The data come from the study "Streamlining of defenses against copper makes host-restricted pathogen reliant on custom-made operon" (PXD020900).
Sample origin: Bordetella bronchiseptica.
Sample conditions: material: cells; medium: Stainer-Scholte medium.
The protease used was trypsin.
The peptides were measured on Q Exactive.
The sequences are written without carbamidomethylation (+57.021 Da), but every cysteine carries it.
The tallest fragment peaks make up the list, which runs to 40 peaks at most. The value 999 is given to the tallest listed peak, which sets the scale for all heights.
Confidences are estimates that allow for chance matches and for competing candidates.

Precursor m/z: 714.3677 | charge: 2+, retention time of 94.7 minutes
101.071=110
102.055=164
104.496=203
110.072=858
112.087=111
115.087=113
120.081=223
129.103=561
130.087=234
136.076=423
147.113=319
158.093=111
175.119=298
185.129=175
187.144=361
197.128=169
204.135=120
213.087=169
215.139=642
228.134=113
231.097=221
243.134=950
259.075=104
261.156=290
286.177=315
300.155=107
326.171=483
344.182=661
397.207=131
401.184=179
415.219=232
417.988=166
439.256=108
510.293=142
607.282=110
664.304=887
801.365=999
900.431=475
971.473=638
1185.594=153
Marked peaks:
231.097  y(2)
607.282  y(5)
664.304  y(6)
801.365  y(7)
401.184  y(7)++
900.431  y(8)
971.473  y(9)
1185.594  y(11)
243.134  b(2)
344.182  b(3)
213.087  y(2)-H2O
326.171  b(3)-H2O
439.256  b(4)-H2O
510.293  b(5)-H2O
215.139  a(2)
185.129  int IA
286.177  int TIA
415.219  int ETIA
102.055  E immonium
110.072  H immonium
112.087  R-NH3 immonium
136.076  Y immonium
Best match: LETIAVHGGYRPD [0.99]
Chemical formula: C63H98N18O20; Precursor error: +0.3 ppm; Backbone bonds with an ion: 8 of 12; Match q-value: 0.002; From protein: O-acetylhomoserine aminocarboxypropyltransferase (L490_0814, A0ABR4RHG6); Organism: Bordetella bronchiseptica; Specificity: one end was not made by the enzyme; Stretches of unproven order: L1-E2, G9-R11, P12-D13